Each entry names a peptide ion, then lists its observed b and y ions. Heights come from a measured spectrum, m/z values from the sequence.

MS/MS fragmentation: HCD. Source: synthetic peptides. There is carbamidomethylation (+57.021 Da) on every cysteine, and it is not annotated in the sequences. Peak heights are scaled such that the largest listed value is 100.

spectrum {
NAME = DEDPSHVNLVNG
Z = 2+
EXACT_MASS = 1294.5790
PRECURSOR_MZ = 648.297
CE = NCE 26
Mz: 190.08 | intensity: 100 | ann: y2
Mz: 245.08 | intensity: 24 | ann: b2
Mz: 289.15 | intensity: 14 | ann: y3
Mz: 360.10 | intensity: 16 | ann: b3
Mz: 402.23 | intensity: 2 | ann: y4
Mz: 447.68 | intensity: 13 | ann: b8(2+)
Mz: 504.23 | intensity: 40 | ann: b9(2+)
Mz: 516.28 | intensity: 2 | ann: y5
Mz: 553.76 | intensity: 13 | ann: b10(2+)
Mz: 610.78 | intensity: 6 | ann: b11(2+)
Mz: 681.25 | intensity: 6 | ann: b6
Mz: 780.32 | intensity: 15 | ann: b7
Mz: 894.36 | intensity: 28 | ann: b8
Mz: 936.49 | intensity: 8 | ann: y9
Mz: 1007.44 | intensity: 87 | ann: b9
Mz: 1051.52 | intensity: 4 | ann: y10
Mz: 1106.51 | intensity: 91 | ann: b10
}

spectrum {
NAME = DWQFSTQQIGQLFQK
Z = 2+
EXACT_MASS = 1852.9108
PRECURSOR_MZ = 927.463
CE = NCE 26
Mz: 147.11 | intensity: 12 | ann: y1
Mz: 275.17 | intensity: 22 | ann: y2
Mz: 302.11 | intensity: 53 | ann: b2
Mz: 422.24 | intensity: 60 | ann: y3
Mz: 430.17 | intensity: 76 | ann: b3
Mz: 535.32 | intensity: 37 | ann: y4
Mz: 577.24 | intensity: 33 | ann: b4
Mz: 663.38 | intensity: 13 | ann: y5
Mz: 664.27 | intensity: 10 | ann: b5
Mz: 720.40 | intensity: 100 | ann: y6
Mz: 776.91 | intensity: 16 | ann: y13(2+)
Mz: 833.49 | intensity: 45 | ann: y7
Mz: 893.38 | intensity: 4 | ann: b7
Mz: 961.55 | intensity: 32 | ann: y8
Mz: 1021.44 | intensity: 13 | ann: b8
Mz: 1089.61 | intensity: 22 | ann: y9
Mz: 1134.52 | intensity: 19 | ann: b9
Mz: 1190.65 | intensity: 39 | ann: y10
Mz: 1277.68 | intensity: 77 | ann: y11
Mz: 1319.60 | intensity: 3 | ann: b11
Mz: 1424.75 | intensity: 43 | ann: y12
Mz: 1432.69 | intensity: 8 | ann: b12
Mz: 1552.81 | intensity: 3 | ann: y13
}

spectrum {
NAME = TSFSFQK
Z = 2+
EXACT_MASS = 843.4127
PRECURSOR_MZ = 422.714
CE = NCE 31
Mz: 147.11 | intensity: 38 | ann: y1
Mz: 189.09 | intensity: 62 | ann: b2
Mz: 275.17 | intensity: 41 | ann: y2
Mz: 328.67 | intensity: 5 | ann: y5(2+)
Mz: 422.24 | intensity: 49 | ann: y3
Mz: 509.27 | intensity: 100 | ann: y4
Mz: 656.34 | intensity: 100 | ann: y5
Mz: 743.37 | intensity: 53 | ann: y6
}

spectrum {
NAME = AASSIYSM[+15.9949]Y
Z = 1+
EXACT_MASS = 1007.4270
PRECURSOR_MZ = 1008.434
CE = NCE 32
Mz: 143.08 | intensity: 31 | ann: b2
Mz: 182.08 | intensity: 2 | ann: y1
Mz: 230.11 | intensity: 19 | ann: b3
Mz: 317.15 | intensity: 35 | ann: b4
Mz: 329.12 | intensity: 100 | ann: y2
Mz: 416.15 | intensity: 70 | ann: y3
Mz: 430.23 | intensity: 31 | ann: b5
Mz: 579.21 | intensity: 40 | ann: y4
Mz: 593.29 | intensity: 10 | ann: b6
Mz: 680.33 | intensity: 6 | ann: b7
Mz: 692.30 | intensity: 7 | ann: y5
Mz: 779.33 | intensity: 2 | ann: y6
}

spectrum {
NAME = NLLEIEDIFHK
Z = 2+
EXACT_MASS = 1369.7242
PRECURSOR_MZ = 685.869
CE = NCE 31
Mz: 147.11 | intensity: 17 | ann: y1
Mz: 228.13 | intensity: 100 | ann: b2
Mz: 284.17 | intensity: 45 | ann: y2
Mz: 341.22 | intensity: 58 | ann: b3
Mz: 431.24 | intensity: 36 | ann: y3
Mz: 451.24 | intensity: 4 | ann: y7(2+)
Mz: 470.26 | intensity: 19 | ann: b4
Mz: 515.76 | intensity: 4 | ann: y8(2+)
Mz: 544.32 | intensity: 17 | ann: y4
Mz: 572.31 | intensity: 20 | ann: y9(2+)
Mz: 583.34 | intensity: 2 | ann: b5
Mz: 628.85 | intensity: 5 | ann: y10(2+)
Mz: 659.35 | intensity: 16 | ann: y5
Mz: 788.39 | intensity: 47 | ann: y6
Mz: 901.48 | intensity: 63 | ann: y7
Mz: 1030.52 | intensity: 93 | ann: y8
Mz: 1143.60 | intensity: 91 | ann: y9
}

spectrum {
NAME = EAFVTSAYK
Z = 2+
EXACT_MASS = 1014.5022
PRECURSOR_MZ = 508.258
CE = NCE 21
Mz: 147.11 | intensity: 4 | ann: y1
Mz: 201.09 | intensity: 14 | ann: b2
Mz: 310.18 | intensity: 5 | ann: y2
Mz: 334.68 | intensity: 4 | ann: y6(2+)
Mz: 348.16 | intensity: 6 | ann: b3
Mz: 381.21 | intensity: 4 | ann: y3
Mz: 408.22 | intensity: 23 | ann: y7(2+)
Mz: 443.74 | intensity: 1 | ann: y8(2+)
Mz: 447.22 | intensity: 2 | ann: b4
Mz: 468.25 | intensity: 21 | ann: y4
Mz: 569.29 | intensity: 100 | ann: y5
Mz: 668.36 | intensity: 29 | ann: y6
Mz: 815.43 | intensity: 21 | ann: y7
Mz: 886.47 | intensity: 1 | ann: y8
}

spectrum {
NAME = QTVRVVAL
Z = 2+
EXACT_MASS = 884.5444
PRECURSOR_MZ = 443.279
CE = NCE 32
Mz: 132.10 | intensity: 78 | ann: y1
Mz: 203.14 | intensity: 52 | ann: y2
Mz: 230.11 | intensity: 19 | ann: b2
Mz: 243.15 | intensity: 8 | ann: b4(2+)
Mz: 292.68 | intensity: 12 | ann: b5(2+)
Mz: 342.21 | intensity: 3 | ann: b6(2+)
Mz: 377.73 | intensity: 14 | ann: b7(2+)
Mz: 485.28 | intensity: 26 | ann: b4
Mz: 557.38 | intensity: 21 | ann: y5
Mz: 584.35 | intensity: 46 | ann: b5
Mz: 656.45 | intensity: 100 | ann: y6
Mz: 683.42 | intensity: 43 | ann: b6
Mz: 754.46 | intensity: 47 | ann: b7
Mz: 757.49 | intensity: 17 | ann: y7
}

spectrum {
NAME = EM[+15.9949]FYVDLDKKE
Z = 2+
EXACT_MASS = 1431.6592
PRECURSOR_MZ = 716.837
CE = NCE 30
Mz: 148.06 | intensity: 26 | ann: y1
Mz: 276.16 | intensity: 65 | ann: y2
Mz: 277.09 | intensity: 96 | ann: b2
Mz: 404.25 | intensity: 84 | ann: y3
Mz: 423.73 | intensity: 5 | ann: y7(2+)
Mz: 424.15 | intensity: 36 | ann: b3
Mz: 505.26 | intensity: 9 | ann: y8(2+)
Mz: 519.28 | intensity: 30 | ann: y4
Mz: 578.80 | intensity: 25 | ann: y9(2+)
Mz: 587.22 | intensity: 11 | ann: b4
Mz: 632.36 | intensity: 40 | ann: y5
Mz: 643.31 | intensity: 10 | ann: b10(2+)
Mz: 652.32 | intensity: 15 | ann: y10(2+)
Mz: 686.29 | intensity: 6 | ann: b5
Mz: 747.39 | intensity: 100 | ann: y6
Mz: 846.46 | intensity: 93 | ann: y7
Mz: 1009.52 | intensity: 72 | ann: y8
Mz: 1156.59 | intensity: 74 | ann: y9
}

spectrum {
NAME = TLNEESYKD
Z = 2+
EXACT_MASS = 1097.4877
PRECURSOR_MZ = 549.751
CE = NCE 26
Mz: 134.04 | intensity: 6 | ann: y1
Mz: 215.14 | intensity: 25 | ann: b2
Mz: 262.14 | intensity: 5 | ann: y2
Mz: 329.18 | intensity: 2 | ann: b3
Mz: 425.20 | intensity: 2 | ann: y3
Mz: 442.69 | intensity: 2 | ann: y7(2+)
Mz: 458.22 | intensity: 3 | ann: b4
Mz: 483.23 | intensity: 4 | ann: b8(2+)
Mz: 499.23 | intensity: 3 | ann: y8(2+)
Mz: 512.24 | intensity: 4 | ann: y4
Mz: 641.28 | intensity: 7 | ann: y5
Mz: 770.32 | intensity: 13 | ann: y6
Mz: 884.36 | intensity: 100 | ann: y7
Mz: 997.45 | intensity: 6 | ann: y8
}

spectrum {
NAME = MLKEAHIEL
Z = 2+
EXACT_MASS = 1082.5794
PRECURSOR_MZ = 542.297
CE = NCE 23
Mz: 132.10 | intensity: 11 | ann: y1
Mz: 245.13 | intensity: 21 | ann: b2
Mz: 261.14 | intensity: 16 | ann: y2
Mz: 355.69 | intensity: 9 | ann: b6(2+)
Mz: 373.23 | intensity: 4 | ann: b3
Mz: 374.23 | intensity: 8 | ann: y3
Mz: 412.23 | intensity: 22 | ann: b7(2+)
Mz: 420.23 | intensity: 25 | ann: y7(2+)
Mz: 476.75 | intensity: 100 | ann: b8(2+)
Mz: 511.29 | intensity: 9 | ann: y4
Mz: 573.31 | intensity: 6 | ann: b5
Mz: 582.32 | intensity: 7 | ann: y5
Mz: 710.37 | intensity: 29 | ann: b6
Mz: 711.37 | intensity: 22 | ann: y6
Mz: 823.45 | intensity: 45 | ann: b7
Mz: 839.46 | intensity: 54 | ann: y7
Mz: 952.55 | intensity: 13 | ann: y8
}